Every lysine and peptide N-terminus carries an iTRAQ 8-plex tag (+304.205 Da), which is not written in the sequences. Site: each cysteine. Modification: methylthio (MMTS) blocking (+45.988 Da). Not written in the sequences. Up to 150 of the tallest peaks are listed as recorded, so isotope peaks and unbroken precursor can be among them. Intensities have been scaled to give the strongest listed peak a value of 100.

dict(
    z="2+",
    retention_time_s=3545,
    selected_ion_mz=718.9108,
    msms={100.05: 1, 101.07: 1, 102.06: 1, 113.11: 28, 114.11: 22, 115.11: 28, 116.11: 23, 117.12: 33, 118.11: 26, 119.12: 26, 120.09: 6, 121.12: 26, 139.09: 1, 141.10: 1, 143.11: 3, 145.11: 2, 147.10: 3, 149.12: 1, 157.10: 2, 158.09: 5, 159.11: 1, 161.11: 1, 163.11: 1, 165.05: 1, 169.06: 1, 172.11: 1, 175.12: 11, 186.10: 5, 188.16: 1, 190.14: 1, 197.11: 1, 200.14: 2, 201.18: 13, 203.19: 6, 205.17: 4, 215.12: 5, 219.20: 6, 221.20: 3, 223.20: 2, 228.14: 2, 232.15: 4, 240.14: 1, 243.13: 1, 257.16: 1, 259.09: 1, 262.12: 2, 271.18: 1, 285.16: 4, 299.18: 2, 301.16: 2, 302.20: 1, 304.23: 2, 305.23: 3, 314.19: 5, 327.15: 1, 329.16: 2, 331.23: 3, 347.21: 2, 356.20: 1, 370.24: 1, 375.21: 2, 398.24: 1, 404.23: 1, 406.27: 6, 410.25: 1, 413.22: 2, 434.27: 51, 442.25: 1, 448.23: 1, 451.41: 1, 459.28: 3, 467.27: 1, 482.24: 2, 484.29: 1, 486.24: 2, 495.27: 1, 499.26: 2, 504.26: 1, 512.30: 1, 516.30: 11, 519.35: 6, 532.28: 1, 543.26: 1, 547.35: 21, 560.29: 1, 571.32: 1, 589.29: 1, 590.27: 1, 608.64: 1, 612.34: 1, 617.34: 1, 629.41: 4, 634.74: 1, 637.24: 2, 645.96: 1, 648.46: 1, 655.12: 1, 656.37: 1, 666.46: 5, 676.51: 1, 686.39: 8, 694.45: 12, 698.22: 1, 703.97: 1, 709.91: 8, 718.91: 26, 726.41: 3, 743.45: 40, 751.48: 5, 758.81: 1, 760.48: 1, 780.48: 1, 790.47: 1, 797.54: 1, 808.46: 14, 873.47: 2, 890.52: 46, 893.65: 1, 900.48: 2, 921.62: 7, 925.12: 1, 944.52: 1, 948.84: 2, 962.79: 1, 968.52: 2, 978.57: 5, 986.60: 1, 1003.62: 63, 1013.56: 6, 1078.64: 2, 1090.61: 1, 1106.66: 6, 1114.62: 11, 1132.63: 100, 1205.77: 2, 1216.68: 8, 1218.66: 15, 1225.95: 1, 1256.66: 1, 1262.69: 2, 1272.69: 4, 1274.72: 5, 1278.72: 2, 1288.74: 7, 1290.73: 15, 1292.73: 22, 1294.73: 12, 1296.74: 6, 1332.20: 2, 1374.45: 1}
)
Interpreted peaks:
mz,ion
175.12,y1+ +R
232.15,y2+ +G
331.23,y3+ +V
459.28,y4+ +Q
516.30,y5+ +G
629.41,y6+ +I
686.39,y7+ +G
743.45,y8+ +G
890.52,y9+ +F
1003.62,y10+ +L
434.27,b1+ +E
547.35,b2+ +L
694.45,b3+ +F
751.48,b4+ +G
808.46,b5+ +G
921.62,b6+ +I
978.57,b7+ +G
1106.66,b8+ +Q
1205.77,b9+ +V
158.09,y1-NH3+
215.12,y2-NH3+
314.19,y3-NH3+
499.26,y5-NH3+
726.41,y8-NH3+
406.27,a1+
519.35,a2+
666.46,a3+
709.91,precursor-H2O++
Best candidate: ELFGGIGQVGR
Conf.: firm
Molecular formula: C57[13C]7H105N18[15N]O18
Monoisotopic mass: 1435.8090 Da
Share of listed intensity explained: 37%
Backbone bonds with an ion: 10 of 10
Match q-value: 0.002

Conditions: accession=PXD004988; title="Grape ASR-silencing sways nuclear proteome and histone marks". Sample organism: Vitis vinifera. The sample: strain: 41B embryogenic cell line; material: nuclei of embryogenic suspension cells; medium: half-strength MS medium with glycerol, maltose and naphthoxyacetic acid; extract: NaCl fraction (nucleosolic proteins); itraq mix: wild type (4 channels) and VvMSA-RNAi (4 channels). The proteins underwent trypsin digestion. Instrument for these spectra: LTQ Orbitrap Velos. The fragment scans are low resolution (about ±0.5 m/z).